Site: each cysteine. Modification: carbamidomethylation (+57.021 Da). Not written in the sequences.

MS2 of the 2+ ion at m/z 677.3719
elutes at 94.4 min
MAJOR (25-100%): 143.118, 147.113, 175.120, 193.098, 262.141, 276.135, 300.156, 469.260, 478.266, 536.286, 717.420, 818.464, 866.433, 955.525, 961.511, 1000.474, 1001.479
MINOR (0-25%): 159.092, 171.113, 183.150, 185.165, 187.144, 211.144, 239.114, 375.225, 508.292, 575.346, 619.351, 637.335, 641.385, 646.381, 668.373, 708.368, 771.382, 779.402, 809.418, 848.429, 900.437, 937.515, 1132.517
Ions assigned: {"147.113": "y1 +K", "262.141": "y2 +D", "375.225": "y3 +L", "575.346": "y5 +SL", "646.381": "y6 +A", "717.420": "y7 +A", "818.464": "y8 +T", "955.525": "y9 +H", "478.266": "y9++", "300.156": "b3 +ADL", "536.286": "b5 +VH", "637.335": "b6 +T", "708.368": "b7 +A", "779.402": "b8 +A", "866.433": "b9 +S", "937.515": "y9-H2O", "469.260": "y9-H2O++", "848.429": "b9-H2O", "961.511": "b10-H2O", "508.292": "a5", "668.373": "precursor-H2O++", "239.114": "internal HT"}
Best candidate: ADLVHTAASLLDK
Match confidence: 0.99
Modifications: none; Molecular formula: C59H100N16O20; Calculated mass: 1352.7300 Da; Error: -0.5 ppm; Explained intensity: 60%; Bond coverage: 10 of 12; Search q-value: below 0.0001; Precursor neutral mass: 1352.729 Da; Stretches of unproven order: A1-L3

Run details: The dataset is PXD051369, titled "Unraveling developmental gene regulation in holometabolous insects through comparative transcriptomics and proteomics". Organism(s): Bombyx mori. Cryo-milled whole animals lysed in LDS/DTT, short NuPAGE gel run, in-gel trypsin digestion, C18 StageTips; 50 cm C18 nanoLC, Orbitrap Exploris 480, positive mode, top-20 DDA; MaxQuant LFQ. Conditions of this sample: material: whole animal; time: pupa, day 3 post-pupation; stage: pupa. Proteins were proteolysed with trypsin. The fragmentation method was HCD, and the measurements were made on Orbitrap Exploris 480.